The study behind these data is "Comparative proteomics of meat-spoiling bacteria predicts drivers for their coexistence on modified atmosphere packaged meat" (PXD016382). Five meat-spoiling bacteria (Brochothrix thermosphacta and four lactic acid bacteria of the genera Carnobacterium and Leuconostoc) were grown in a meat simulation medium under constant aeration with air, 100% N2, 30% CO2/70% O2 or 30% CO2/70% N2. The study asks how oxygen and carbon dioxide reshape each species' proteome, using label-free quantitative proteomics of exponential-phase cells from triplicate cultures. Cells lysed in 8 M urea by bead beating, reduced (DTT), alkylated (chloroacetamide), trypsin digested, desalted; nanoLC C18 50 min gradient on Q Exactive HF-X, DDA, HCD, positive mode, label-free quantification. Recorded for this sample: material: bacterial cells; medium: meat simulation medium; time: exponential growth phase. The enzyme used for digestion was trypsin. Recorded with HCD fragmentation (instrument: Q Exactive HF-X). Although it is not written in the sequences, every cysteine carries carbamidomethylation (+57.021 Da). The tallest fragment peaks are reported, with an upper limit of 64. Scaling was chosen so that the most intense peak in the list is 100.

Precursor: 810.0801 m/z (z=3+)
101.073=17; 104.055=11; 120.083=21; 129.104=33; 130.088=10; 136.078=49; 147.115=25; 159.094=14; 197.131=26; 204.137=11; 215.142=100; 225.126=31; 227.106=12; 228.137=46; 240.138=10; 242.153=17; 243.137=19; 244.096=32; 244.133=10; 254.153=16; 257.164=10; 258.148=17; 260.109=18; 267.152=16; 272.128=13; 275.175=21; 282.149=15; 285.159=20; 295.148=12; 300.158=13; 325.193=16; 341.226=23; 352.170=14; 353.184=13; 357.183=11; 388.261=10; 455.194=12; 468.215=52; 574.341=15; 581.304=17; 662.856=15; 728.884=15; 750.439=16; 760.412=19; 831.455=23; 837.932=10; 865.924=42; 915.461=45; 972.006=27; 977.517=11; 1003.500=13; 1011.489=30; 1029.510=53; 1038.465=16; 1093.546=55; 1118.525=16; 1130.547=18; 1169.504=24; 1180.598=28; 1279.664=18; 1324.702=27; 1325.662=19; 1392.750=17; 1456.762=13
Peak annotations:
147.12: y1+ +K
275.18: y2+ +Q
388.26: y3+ +I
574.34: y4+ +W
760.41: y6+ +GE
831.46: y7+ +A
1003.50: y9+ +GD
1118.53: y10+ +D
1456.76: y13+ +PLK
728.88: y13++
865.92: y15++ +CN
915.46: y16++ +V
972.01: y17++ +L
1029.51: y18++ +D
1093.55: y20++ +GA
243.14: b2+ +EL
300.16: b3+ +G
129.10: y1-H2O+
130.09: y1-NH3+
257.16: y2-H2O+
258.15: y2-NH3+
225.13: b2-H2O+
282.15: b3-H2O+
353.18: b4-H2O+
468.22: b5-H2O+
581.30: b6-H2O+
215.14: a2+
242.15: IQ internal
244.10: GAD internal
244.13: KD internal
260.11: VC internal
325.19: NPL internal
357.18: LGAD internal
101.07: Imm-Q
159.09: Imm-W
Leading candidate: ELGADLVCNPLKDGDAGEWIQK (confidence 99%)
Modifications: only the fixed ones | Formula: C105H166N28O36S | Monoisotopic mass: 2427.1740 Da | Mass error: +18.3 ppm | Backbone bonds with an ion: 15 of 21 | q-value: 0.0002 | From protein: Alcohol dehydrogenase (adhP, A0A2R7ZZ46) | Residues: 206-227